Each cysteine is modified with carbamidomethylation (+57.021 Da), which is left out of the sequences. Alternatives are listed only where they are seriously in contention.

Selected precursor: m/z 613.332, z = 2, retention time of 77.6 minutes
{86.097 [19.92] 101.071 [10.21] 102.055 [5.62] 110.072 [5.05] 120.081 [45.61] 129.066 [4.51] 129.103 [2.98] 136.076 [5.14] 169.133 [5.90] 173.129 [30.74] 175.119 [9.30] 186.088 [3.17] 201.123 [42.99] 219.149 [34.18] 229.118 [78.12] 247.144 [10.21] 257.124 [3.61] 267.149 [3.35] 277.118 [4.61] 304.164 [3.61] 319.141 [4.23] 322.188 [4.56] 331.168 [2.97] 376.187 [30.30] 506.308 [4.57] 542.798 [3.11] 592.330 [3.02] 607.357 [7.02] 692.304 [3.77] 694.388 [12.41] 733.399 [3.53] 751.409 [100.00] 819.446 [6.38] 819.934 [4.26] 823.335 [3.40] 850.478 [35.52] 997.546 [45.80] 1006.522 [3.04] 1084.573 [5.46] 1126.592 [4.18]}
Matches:
- VEFVGSTAIFR	99%
Modified residues: none
Calculated mass: 1224.6503 Da
Bond coverage: 9 of 10
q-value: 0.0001
Protein match: Class I SAM-dependent methyltransferase (EHO51_06205, A0A3G8M5B9)
Precursor neutral mass: 1224.649 Da
Marked peaks: 175.119 -> y1+; 322.188 -> y2+; 506.308 -> y4+; 607.357 -> y5+; 694.388 -> y6+; 751.409 -> y7+; 850.478 -> y8+; 997.546 -> y9+; 1126.592 -> y10+; 229.118 -> b2+; 376.187 -> b3+; 733.399 -> y7-H2O+; 201.123 -> a2+; 219.149 -> FV-CO internal; 247.144 -> FV internal; 277.118 -> EF internal; 304.164 -> FVG internal; 86.097 -> L/I immonium; 102.055 -> E immonium; 120.081 -> F immonium

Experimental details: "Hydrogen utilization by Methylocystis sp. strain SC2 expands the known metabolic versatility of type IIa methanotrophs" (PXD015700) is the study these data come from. The sample derives from Methylocystis hydrogenophila. Sample details: strain: SC2; material: cells. Digested with trypsin. Acquisition was done on Q Exactive.